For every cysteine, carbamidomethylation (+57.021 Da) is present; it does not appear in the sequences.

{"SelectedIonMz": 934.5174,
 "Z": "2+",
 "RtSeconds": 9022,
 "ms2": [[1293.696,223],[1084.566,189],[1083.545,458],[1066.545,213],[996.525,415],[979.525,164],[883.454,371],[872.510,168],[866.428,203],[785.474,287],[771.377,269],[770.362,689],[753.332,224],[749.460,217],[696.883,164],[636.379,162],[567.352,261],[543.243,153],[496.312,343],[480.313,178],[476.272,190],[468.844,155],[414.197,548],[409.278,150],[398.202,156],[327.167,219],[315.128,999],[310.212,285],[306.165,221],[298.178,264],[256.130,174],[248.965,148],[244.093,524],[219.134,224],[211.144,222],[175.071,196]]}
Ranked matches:
* DQAVENILLSPLVVASSL - 0.99
Elemental formula: C83H142N20O28; Error: -5.3 ppm; Share of listed intensity explained: 71%; Neutral mass: 1867.020 Da; Order not shown by the fragments: D1-Q2, N6-I7, P11-L12, V14-A15, S17-L18
Fragment matches: 315.128 b3, 770.362 b7, 414.197 b4, 244.093 b2, 996.525 b9, 883.454 b8, 785.474 y8, 310.212 int. PLV, 567.352 int. PLVVAS, 219.134 y2, 753.332 b7-NH3, 1293.696 b12, 211.144 int. PL, 306.165 y3, 1066.545 b10-NH3, 866.428 b8-NH3, 175.071 int. SS, 476.272 y5, 480.313 int. PLVVA, 872.510 y9, 979.525 b9-NH3, 543.243 b5, 409.278 int. PLVV

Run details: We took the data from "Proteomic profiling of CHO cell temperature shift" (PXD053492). Organism(s): Cricetulus griseus. Cleaved with trypsin. Acquisition details: instrument Orbitrap Eclipse, fragmentation HCD.